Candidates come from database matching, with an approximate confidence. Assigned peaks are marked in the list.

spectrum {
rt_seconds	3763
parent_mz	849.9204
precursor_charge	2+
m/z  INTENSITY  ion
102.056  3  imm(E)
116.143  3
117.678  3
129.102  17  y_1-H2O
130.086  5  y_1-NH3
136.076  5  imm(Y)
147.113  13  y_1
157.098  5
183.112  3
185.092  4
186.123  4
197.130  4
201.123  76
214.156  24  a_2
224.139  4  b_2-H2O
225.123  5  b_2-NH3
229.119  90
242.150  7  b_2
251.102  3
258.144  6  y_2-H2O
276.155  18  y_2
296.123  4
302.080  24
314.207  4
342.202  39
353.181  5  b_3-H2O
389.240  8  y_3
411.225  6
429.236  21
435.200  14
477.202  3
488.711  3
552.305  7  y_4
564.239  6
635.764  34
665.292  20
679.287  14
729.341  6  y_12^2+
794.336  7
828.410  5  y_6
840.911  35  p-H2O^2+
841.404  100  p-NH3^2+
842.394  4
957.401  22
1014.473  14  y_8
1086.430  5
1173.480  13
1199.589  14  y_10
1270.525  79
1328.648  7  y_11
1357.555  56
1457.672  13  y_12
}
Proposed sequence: QIEEGKADFEYLEK (prob. 90%)
Calculated monoisotopic mass: 1697.8148 Da; Matched intensity: 36%; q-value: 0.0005; Neutral mass: 1697.826 Da; Order taken from the database: Q1-I2, G5-K6, A7-D8, F9-E10
Likely co-fragmented peptide: DLISPSEYETEC(+57.02)QK (2+, m/z 849.88): b_2 (229.119), b_3 (342.202), b_4 (429.236), y_3 (435.200), y_5 (665.292), y_6 (794.336), y_7 (957.401), y_10 (1270.525), y_11 (1357.555)

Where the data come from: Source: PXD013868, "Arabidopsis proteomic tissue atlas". The sample was taken from Arabidopsis thaliana. Sample details: strain: Columbia-0; genotype: wild type. Enzyme: trypsin. The mass spectrometer used was Q Exactive HF, with HCD as the fragmentation method.